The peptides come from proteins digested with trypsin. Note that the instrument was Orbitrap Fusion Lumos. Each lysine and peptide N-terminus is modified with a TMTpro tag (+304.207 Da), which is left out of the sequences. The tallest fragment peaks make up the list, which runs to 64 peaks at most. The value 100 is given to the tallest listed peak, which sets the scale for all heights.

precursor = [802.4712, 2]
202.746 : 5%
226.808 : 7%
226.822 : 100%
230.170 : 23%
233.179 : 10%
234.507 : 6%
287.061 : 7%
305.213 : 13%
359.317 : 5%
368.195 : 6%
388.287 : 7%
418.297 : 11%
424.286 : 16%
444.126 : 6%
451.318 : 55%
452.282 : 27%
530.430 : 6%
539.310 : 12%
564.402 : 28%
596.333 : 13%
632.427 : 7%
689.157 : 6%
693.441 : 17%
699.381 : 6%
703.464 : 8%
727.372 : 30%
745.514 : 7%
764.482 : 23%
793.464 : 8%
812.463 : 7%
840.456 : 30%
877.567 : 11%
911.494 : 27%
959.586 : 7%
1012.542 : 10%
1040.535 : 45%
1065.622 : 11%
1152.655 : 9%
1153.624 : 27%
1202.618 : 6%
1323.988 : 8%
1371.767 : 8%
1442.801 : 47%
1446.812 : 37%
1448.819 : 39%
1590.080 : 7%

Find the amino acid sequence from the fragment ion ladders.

With m/z 802.4712 and charge 2+, the precursor has a neutral mass of 1602.928 Da.

With water plus a proton (19.018) as the starting point, the y ladder from the C-terminus reads:
y1 451.318: +432.300 = K(+304.21)
y2 564.402: +113.084 = L/I
y3 693.441: +129.039 = E
y4 764.482: +71.041 = A
y5 877.567: +113.085 = L/I
y7 1065.622: +188.055 = maybe G + M; order not shown
y8 1152.655: +87.033 = S
How far from the last y ion to MH+? 451.28 = F with the terminal +304.21

In the b series, reading runs from the N-terminus and begins at a proton (1.007):
b1 452.282: +451.275 = F with the terminal +304.21
b2 539.310: +87.028 = S
b3 596.333: +57.023 = G
b4 727.372: +131.039 = M
b5 840.456: +113.084 = L/I
b6 911.494: +71.038 = A
b7 1040.535: +129.041 = E
b8 1153.624: +113.089 = L/I
Going from the last b ion to the whole peptide (MH+ minus water): 432.30 = K(+304.21)

It matches FSGMLAEIK, which is 1602.930 Da by calculation. The steps do not tell L from I, so the letters chosen there are not shown by the ladders.

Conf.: 99%
Peak identities: 451.32 -> y1, 564.40 -> y2, 693.44 -> y3, 764.48 -> y4, 877.57 -> y5, 1065.62 -> y7, 1152.66 -> y8, 452.28 -> b1, 539.31 -> b2, 596.33 -> b3, 727.37 -> b4, 840.46 -> b5, 911.49 -> b6, 1040.54 -> b7, 1153.62 -> b8, 424.29 -> a1, 699.38 -> a4, 812.46 -> a5, 1012.54 -> a7, 793.46 -> precursor-18^2, 305.21 -> tag ion